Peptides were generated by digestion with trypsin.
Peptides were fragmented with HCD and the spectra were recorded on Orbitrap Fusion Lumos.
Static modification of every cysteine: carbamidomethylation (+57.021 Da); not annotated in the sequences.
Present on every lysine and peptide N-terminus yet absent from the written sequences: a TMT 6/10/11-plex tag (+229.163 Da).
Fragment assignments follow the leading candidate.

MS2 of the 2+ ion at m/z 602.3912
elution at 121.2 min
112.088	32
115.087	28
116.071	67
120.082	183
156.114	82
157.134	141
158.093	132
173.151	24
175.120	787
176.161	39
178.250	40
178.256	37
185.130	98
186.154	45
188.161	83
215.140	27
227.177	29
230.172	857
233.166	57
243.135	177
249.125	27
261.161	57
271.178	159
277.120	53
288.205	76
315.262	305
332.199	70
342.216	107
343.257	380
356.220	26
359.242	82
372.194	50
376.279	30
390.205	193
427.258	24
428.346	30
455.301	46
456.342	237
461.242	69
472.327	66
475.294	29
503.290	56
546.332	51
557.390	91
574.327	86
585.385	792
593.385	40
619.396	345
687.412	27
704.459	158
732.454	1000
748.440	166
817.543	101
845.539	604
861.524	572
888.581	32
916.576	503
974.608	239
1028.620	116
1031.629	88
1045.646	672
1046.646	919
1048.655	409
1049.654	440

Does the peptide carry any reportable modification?
No, none.

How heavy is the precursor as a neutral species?
1202.768 Da, which is the difference m/z − 1.00728 multiplied by 2.

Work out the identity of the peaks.
imm. R-NH3 at 112.09 | imm. F at 120.08 | internal-LA-CO at 157.13 | y_1-NH3+ at 158.09 | y_1+ at 175.12 | internal-LA at 185.13 | internal-LE-CO at 215.14 | whole tag at 230.17 | internal-FL-CO at 233.17 | internal-LE at 243.14 | internal-EF-CO at 249.13 | internal-FL at 261.16 | y_2-NH3+ at 271.18 | internal-EF at 277.12 | y_2+ at 288.21 | a_1+ at 315.26 | internal-FLA at 332.20 | y_3-NH3+ at 342.22 | b_1+ at 343.26 | y_3+ at 359.24 | internal-LEF-H2O at 372.19 | internal-LEF at 390.21 | a_2+ at 428.35 | y_4-NH3+ at 455.30 | b_2+ at 456.34 | internal-EFLA at 461.24 | y_4+ at 472.33 | internal-LEFL at 503.29 | a_3+ at 557.39 | b_3+ at 585.39 | prec-H2O++ at 593.39 | y_5+ at 619.40 | a_4+ at 704.46 | b_4+ at 732.45 | y_6+ at 748.44 | a_5+ at 817.54 | b_5+ at 845.54 | y_7+ at 861.52 | a_6+ at 888.58 | b_6+ at 916.58

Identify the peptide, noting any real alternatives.
ILEFLAIR
Conf.: 0.99

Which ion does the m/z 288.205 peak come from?
The peak at m/z 288.205 comes from y_2+, that is, the last 2 residues (IR), charge 1+.

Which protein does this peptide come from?
Lon protease (lon, B8FVH1), residues 331 to 338.

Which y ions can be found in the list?
y1, y2, y3, y4, y5, y6 and y7.

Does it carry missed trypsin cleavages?
Missed cleavages: none.